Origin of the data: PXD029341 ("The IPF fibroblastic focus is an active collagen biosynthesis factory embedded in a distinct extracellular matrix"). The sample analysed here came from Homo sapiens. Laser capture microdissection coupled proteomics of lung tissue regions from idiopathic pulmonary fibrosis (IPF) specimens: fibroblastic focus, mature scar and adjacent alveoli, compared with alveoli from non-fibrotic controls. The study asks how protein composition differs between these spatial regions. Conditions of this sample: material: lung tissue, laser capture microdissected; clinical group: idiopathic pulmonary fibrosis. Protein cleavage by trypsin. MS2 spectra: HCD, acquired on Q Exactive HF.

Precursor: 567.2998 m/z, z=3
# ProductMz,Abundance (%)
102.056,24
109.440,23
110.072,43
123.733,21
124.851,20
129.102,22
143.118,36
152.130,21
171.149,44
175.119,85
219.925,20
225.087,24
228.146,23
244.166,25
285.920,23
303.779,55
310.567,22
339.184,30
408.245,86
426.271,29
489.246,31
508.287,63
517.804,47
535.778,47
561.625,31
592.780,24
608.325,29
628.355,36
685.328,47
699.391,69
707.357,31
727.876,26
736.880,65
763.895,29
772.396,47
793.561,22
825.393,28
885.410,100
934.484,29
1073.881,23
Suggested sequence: RAQEAEEAGAALRTAR (good)
Mods: none
Matched intensity: 42%
Backbone bonds with an ion: 7 of 15
Source protein: Arf-GAP with coiled-coil, ANK repeat and PH domain-containing protein 1 (ACAP1, Q15027)
Species: Homo sapiens
Observed mass: 1698.878 Da
Residues the ladder does not order: Q3-E4, A5-E6, E7-A8, G9-T14
Peak identities: 885.41 b8, 408.25 y8++, 175.12 y1, 736.88 y14++, 508.29 y10++, 685.33 b6, 772.40 y15++, 561.63 precursor-NH3+++, 608.33 y12++, 727.88 b14++, 102.06 E immonium, 228.15 b2